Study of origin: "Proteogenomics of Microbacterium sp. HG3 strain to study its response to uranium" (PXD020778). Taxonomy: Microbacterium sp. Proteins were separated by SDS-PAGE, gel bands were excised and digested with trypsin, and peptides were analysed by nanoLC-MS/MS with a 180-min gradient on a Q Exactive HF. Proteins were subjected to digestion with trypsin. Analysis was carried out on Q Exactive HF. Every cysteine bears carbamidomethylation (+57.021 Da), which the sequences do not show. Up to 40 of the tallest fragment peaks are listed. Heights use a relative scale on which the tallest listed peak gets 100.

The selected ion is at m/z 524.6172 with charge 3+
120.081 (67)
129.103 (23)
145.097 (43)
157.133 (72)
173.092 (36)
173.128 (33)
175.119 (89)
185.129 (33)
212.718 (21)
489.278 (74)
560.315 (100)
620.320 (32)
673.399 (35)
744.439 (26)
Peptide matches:
#1 TADAIAEGVAIATAAAR: good, 90%
Modifications: none | Formula: C66H114N20O24 | Calculated monoisotopic mass: 1570.8315 Da | Mass error: -1.1 ppm | Matched intensity: 74% | Bonds covered: 6 of 16
Explained peaks: 175.119 [y1], 489.278 [y5], 560.315 [y6], 673.399 [y7], 744.439 [y8], 173.092 [b2], 145.097 [a2], 157.133 [internal-AI-CO], 185.129 [internal-AI]